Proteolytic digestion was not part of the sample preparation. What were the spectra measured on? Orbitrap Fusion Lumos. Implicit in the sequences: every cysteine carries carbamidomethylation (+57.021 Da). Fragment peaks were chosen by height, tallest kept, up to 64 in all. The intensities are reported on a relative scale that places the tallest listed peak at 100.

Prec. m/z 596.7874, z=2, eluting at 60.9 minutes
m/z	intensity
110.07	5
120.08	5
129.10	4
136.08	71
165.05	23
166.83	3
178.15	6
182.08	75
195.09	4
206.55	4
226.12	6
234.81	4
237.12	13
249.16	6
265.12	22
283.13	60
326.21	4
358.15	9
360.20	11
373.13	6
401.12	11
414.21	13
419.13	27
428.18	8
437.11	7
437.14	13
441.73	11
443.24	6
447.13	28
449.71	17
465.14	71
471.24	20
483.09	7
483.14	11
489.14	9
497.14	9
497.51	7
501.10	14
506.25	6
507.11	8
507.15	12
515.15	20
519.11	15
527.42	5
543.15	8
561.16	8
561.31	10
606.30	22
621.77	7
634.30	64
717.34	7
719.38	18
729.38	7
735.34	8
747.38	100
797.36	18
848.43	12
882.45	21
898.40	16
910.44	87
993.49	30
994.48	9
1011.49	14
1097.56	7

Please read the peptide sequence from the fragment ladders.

A neutral mass of 1191.560 Da follows from the precursor at m/z 596.7874 with charge 2+.

b series, read from the N-terminus, beginning at a proton (1.007):
b? 414.21: +413.20 = a gap of unknown composition
b? 471.24: +57.03 = G
b? 634.30: +163.06 = Y
b? 747.38: +113.08 = L/I
b? 910.44: +163.06 = Y
b? 1011.49: +101.05 = T
What remains between the final b ion and the whole peptide (MH+, less water)? 163.07 = Y

These steps get as far as [gap 413.20]GYLYTY, leaving the gaps open. Each L may be isoleucine.

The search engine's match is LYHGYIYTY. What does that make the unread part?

LYH accounts for the 413.20 gap (calc. 413.206).
Total: 1191.560 Da calculated, 1191.560 Da from the precursor.

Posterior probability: 99%
Labelled peaks: 110.07: immonium H; 136.08: immonium Y; 182.08: y_1; 195.09: internal HG; 249.16: a_2; 265.12: y_2-H2O; 283.13: y_2; 358.15: internal YHG; 414.21: b_3; 428.18: y_3-H2O; 443.24: a_4; 449.71: y_7-H2O^2; 471.24: b_4; 506.25: b_8^2; 606.30: a_5; 634.30: b_5; 719.38: a_6; 729.38: b_6-H2O; 747.38: b_6; 882.45: a_7; 898.40: y_7-H2O; 910.44: b_7; 993.49: b_8-H2O; 1011.49: b_8